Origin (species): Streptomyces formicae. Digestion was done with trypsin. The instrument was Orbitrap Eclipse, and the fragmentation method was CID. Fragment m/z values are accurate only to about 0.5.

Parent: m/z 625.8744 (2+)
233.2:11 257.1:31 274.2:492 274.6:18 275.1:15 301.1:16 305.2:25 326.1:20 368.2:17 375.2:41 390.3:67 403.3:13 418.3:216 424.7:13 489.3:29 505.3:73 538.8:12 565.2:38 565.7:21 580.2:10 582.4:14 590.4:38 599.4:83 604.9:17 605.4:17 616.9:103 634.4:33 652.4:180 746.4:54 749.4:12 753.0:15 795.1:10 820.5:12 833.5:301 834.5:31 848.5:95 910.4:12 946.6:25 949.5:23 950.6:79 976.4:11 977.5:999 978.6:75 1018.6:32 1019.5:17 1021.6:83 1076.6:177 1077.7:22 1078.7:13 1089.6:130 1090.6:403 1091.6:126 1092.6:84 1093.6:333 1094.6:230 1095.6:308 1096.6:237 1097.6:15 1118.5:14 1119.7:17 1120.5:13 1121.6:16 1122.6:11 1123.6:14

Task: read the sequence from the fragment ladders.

Precursor (2+) at m/z 625.8744: neutral mass 1249.734 Da.

Start at 19.018 (water plus a proton) and follow the y series from the C-terminus:
y2 274.2: +255.2 = a gap that may be R + V (this step gives no order)
y3 403.3: +129.1 = E
y5 599.4: +196.1 = a gap that may be P + V (this step gives no order)
y6 746.4: +147.0 = F
y7 833.5: +87.1 = S
MH+ exceeds the last y ion by 417.2, corresponding to L/I with the terminal +304.21

From the N-terminus, the b series, with one proton (1.007) as its origin:
b1 418.3: +417.3 = L/I with the terminal +304.21
b2 505.3: +87.0 = S
b3 652.4: +147.1 = F
b5 848.5: +196.1 = a gap that may be P + V (this step gives no order)
b6 977.5: +129.0 = E
b7 1076.6: +99.1 = V
From the last b ion to the whole peptide (MH+, less water): 156.1 = R

So far the sequence reads [TMTpro]-LSF[196.1]EVR, with masses in place of the unread parts. Mass does not tell L from I, so L stands for either.

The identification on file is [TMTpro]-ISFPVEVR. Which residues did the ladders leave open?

The gap of 196.1 is PV, calculated 196.121.
Peptide mass: 1249.736 Da (calculated).

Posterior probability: 99%
Fragment ions: 977.5 -> b(6); 274.2 -> y(2); 833.5 -> y(7); 418.3 -> b(1); 652.4 -> b(3); 1076.6 -> b(7); 616.9 -> precursor-H2O++; 848.5 -> b(5); 599.4 -> y(5); 978.6 -> b(6) M+1; 505.3 -> b(2); 390.3 -> a(1); 746.4 -> y(6); 634.4 -> b(3)-H2O; 834.5 -> y(7) M+1; 257.1 -> y(2)-NH3; 949.5 -> a(6); 1077.7 -> b(7) M+1; 403.3 -> y(3)